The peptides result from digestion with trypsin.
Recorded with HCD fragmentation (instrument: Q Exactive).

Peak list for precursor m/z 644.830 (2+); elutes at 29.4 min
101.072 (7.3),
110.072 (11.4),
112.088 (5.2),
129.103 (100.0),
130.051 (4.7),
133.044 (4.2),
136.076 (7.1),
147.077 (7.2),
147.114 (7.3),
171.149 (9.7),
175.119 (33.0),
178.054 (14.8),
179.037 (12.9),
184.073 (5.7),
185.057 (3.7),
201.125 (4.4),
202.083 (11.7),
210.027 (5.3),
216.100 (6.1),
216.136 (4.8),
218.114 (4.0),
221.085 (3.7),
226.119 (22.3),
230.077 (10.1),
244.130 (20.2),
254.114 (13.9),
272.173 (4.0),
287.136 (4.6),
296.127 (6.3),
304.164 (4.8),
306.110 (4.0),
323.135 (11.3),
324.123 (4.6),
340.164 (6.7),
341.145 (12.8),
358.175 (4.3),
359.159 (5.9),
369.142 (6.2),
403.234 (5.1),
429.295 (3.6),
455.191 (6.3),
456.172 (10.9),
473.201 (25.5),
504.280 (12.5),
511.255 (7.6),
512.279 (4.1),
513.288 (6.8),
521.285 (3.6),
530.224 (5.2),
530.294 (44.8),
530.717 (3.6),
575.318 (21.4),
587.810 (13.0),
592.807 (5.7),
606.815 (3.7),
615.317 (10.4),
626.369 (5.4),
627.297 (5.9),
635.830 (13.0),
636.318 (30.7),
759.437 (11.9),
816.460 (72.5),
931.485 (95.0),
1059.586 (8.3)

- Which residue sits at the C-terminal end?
  It is arginine (R).

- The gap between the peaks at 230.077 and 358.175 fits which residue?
  For a gap of 128.098, the match is lysine (K), with residue mass 128.095.

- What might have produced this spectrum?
  NDKDGIAATVER
Chance of being right: 0.99
Alternatives: nothing close

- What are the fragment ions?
  y1 at 175.119 | y2 at 304.164 | y3 at 403.234 | y4 at 504.280 | y5 at 575.318 | y7 at 759.437 | y8 at 816.460 | y9 at 931.485 | y10 at 1059.586 | y10++ at 530.294 | y11++ at 587.810 | b2 at 230.077 | b3 at 358.175 | b4 at 473.201 | b5 at 530.224 | y2-NH3 at 287.136 | y10-H2O++ at 521.285 | b3-H2O at 340.164 | b3-NH3 at 341.145 | b4-H2O at 455.191 | b4-NH3 at 456.172 | a2 at 202.083 | precursor-H2O++ at 635.830 | precursor-NH3++ at 636.318 | int TV at 201.125 | int DK-CO at 216.136 | int DK at 244.130 | int DKD at 359.159 | imm. R-NH3 at 112.088

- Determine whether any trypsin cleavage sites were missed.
  1 missed: after K3.

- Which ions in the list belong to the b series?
  b2, b3, b4 and b5.